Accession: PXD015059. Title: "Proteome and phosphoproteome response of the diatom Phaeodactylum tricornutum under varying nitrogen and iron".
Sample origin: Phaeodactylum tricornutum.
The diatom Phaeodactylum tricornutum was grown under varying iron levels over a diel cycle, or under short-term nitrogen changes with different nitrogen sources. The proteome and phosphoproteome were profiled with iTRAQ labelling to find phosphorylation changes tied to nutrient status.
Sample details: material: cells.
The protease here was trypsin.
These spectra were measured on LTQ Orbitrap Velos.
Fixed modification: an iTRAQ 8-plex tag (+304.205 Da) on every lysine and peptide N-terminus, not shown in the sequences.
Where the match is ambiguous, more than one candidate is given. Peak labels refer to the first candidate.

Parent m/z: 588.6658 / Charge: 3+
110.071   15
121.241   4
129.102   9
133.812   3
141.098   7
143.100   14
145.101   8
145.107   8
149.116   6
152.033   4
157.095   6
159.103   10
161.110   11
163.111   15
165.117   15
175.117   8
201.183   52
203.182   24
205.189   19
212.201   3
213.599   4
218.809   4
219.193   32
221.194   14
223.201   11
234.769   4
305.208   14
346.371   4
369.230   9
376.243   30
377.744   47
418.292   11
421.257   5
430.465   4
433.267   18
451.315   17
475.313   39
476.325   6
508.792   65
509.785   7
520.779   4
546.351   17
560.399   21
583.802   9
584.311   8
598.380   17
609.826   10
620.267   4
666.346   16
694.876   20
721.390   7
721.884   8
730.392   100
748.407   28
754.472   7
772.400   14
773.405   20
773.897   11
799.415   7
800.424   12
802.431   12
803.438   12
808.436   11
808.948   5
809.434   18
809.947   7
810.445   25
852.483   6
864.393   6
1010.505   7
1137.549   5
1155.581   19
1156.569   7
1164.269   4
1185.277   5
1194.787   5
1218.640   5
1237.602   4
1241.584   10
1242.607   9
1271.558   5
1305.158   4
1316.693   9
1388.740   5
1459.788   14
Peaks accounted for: 451.315 (y1 +K); 598.380 (y2 +F); 754.472 (y3 +R); 377.744 (y3++); 508.792 (y5++ +FD); 1218.640 (y7 +SD); 609.826 (y7++); 1388.740 (y9 +GL); 694.876 (y9++); 376.243 (b1 +A); 433.267 (b2 +G); 546.351 (b3 +L); 748.407 (b5 +SD); 1010.505 (b7 +FD); 583.802 (b8++ +R); 369.230 (y3-NH3++); 852.483 (y4-NH3); 730.392 (b5-H2O); 305.208 (whole tag)
Hits:
- AGLSDFDRFK, 99%
Mods: only the fixed ones; Monoisotopic mass: 1762.9827 Da; Explained intensity: 38%; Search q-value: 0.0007; Precursor neutral mass: 1762.976 Da; Residues whose order the peaks leave open: S4-D5, F6-D7